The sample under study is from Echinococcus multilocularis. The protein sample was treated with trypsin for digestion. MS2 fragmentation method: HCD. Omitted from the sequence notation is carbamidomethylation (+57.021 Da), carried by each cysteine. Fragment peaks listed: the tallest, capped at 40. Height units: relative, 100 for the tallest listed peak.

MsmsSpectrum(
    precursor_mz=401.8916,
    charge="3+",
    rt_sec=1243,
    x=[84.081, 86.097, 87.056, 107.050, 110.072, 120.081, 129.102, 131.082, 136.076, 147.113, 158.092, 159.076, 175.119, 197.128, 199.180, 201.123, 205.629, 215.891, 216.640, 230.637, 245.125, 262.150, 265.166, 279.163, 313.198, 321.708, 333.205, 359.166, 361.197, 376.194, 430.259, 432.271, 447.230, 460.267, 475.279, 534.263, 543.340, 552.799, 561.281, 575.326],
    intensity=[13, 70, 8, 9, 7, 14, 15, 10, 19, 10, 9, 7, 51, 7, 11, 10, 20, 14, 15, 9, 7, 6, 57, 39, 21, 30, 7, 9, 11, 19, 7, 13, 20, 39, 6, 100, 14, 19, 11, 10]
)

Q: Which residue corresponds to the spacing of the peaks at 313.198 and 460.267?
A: The gap amounts to 147.069; the matching residue is phenylalanine (F) at residue mass 147.068.

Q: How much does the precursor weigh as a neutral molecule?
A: Applying (m/z − 1.00728) × 3 yields 1202.653 Da.

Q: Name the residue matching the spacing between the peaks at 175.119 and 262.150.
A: The difference is 87.031, which corresponds to serine (S), residue mass 87.032.

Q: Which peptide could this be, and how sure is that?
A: VGRFPISANSR (99%)

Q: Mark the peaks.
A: 86.097 [imm(L/I)], 87.056 [imm(N)], 120.081 [imm(F)], 129.102 [a2], 131.082 [int(SA-CO)], 158.092 [y1-NH3], 159.076 [int(SA)], 175.119 [y1], 201.123 [int(IS)], 230.637 [b4++], 245.125 [y2-NH3], 262.150 [y2], 279.163 [b5++], 313.198 [b3], 359.166 [y3-NH3], 361.197 [int(GRF)], 376.194 [y3], 432.271 [a4], 447.230 [y4], 460.267 [b4], 534.263 [y5], 552.799 [y10++]

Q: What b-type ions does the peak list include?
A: b3, b4 and b5.

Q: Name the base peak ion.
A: The peak at m/z 534.263 is assigned to y5, which represents the last 5 residues (SANSR), charge 1+.